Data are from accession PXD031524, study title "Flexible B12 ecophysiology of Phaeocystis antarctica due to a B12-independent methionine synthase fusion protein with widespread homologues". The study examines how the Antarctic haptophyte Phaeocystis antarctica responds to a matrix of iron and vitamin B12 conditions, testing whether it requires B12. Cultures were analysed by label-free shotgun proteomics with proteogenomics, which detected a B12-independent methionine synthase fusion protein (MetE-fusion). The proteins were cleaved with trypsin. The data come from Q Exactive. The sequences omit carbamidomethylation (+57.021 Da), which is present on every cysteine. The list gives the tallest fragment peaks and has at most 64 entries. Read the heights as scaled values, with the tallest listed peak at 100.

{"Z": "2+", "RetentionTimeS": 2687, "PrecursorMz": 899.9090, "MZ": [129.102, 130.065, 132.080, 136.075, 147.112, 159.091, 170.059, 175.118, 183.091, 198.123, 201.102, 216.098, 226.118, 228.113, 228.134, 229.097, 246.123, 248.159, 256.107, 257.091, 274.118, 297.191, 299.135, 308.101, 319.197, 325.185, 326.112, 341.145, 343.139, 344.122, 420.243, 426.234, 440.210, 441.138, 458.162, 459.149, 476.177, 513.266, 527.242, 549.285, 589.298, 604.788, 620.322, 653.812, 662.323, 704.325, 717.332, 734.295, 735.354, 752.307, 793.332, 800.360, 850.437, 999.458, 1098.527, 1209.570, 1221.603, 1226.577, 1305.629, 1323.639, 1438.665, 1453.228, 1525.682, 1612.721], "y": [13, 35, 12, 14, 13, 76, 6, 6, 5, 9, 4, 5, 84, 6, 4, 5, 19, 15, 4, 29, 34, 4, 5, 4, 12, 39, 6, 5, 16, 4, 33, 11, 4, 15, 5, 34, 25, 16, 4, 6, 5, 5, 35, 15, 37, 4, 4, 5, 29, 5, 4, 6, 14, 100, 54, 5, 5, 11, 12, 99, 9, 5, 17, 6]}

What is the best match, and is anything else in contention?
{"WSSDPQVTYDAETATK": "high"}

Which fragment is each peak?
147.112 [y1], 248.159 [y2], 319.197 [y3], 420.243 [y4], 549.285 [y5], 620.322 [y6], 735.354 [y7], 999.458 [y9], 1098.527 [y10], 1226.577 [y11], 1323.639 [y12], 662.323 [y12^2], 1438.665 [y13], 1525.682 [y14], 1612.721 [y15], 274.118 [b2], 476.177 [b4], 800.360 [b7], 129.102 [y1-H2O], 717.332 [y7-H2O], 604.788 [y11-H2O^2], 1305.629 [y12-H2O], 653.812 [y12-NH3^2], 256.107 [b2-H2O], 343.139 [b3-H2O], 458.162 [b4-H2O], 246.123 [a2], 198.123 [PQ-CO internal], 226.118 [PQ internal], 228.134 [QV internal], 325.185 [PQV internal], 341.145 [DPQ internal], 426.234 [PQVT internal], 440.210 [DPQV internal], 589.298 [PQVTY internal], 704.325 [PQVTYD internal], 136.075 [immonium Y], 159.091 [immonium W]